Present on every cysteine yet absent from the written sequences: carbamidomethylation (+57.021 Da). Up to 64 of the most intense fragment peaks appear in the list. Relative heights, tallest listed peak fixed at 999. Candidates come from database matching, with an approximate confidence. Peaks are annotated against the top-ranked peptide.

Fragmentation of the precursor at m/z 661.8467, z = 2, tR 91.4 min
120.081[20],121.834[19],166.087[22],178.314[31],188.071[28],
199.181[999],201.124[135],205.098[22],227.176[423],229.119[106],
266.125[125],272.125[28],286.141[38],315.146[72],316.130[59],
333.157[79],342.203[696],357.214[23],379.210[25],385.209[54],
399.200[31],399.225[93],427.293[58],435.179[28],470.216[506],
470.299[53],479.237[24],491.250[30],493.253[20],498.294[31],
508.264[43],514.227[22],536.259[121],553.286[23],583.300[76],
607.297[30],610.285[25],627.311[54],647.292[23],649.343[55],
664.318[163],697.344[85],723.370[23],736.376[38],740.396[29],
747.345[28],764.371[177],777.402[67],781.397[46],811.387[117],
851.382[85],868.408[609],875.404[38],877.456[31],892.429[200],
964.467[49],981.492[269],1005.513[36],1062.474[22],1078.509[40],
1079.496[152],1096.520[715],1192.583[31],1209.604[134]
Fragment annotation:
y_1 +W: 205.10
y_2 +Q: 333.16
y_3 +H: 470.22
y_4 +I: 583.30
y_5 +N: 697.34
y_6 +N: 811.39
y_7 +G: 868.41
y_8 +L: 981.49
y_8^2+: 491.25
y_9 +D: 1096.52
y_10 +L: 1209.60
b_2 +IL: 227.18
b_3 +D: 342.20
b_7: 740.40
y_2-H2O: 315.15
y_2-NH3: 316.13
y_7-NH3: 851.38
y_8-NH3: 964.47
y_9-H2O: 1078.51
y_9-NH3: 1079.50
y_10-NH3: 1192.58
b_7-NH3: 723.37
a_2: 199.18
int(LD-CO): 201.12
int(LD): 229.12
int(HQ): 266.13
int(DLG): 286.14
int(IHQ): 379.21
int(LGNN): 399.20
int(LDLG): 399.23
int(NNIH): 479.24
int(NIHQ): 493.25
Top hit: ILDLGNNIHQW, probability 0.99
Error: +0.7 ppm
Matched intensity: 78%
Backbone bonds with an ion: 10 of 10
Protein: Gelsolin (GSN, P06396)
Protein positions: 217-227
Taxon: Homo sapiens
Neutral mass: 1321.679 Da

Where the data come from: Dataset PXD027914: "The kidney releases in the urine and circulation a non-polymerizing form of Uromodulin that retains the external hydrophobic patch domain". Derived from Homo sapiens. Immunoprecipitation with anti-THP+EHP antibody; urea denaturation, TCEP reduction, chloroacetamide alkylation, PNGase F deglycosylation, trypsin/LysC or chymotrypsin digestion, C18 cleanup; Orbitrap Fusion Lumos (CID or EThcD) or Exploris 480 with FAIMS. The sample: method: Orbitrap Fusion Lumos, chymotrypsin digest, EThcD. Peptides were generated by digestion with chymotrypsin. Which fragmentation method? HCD.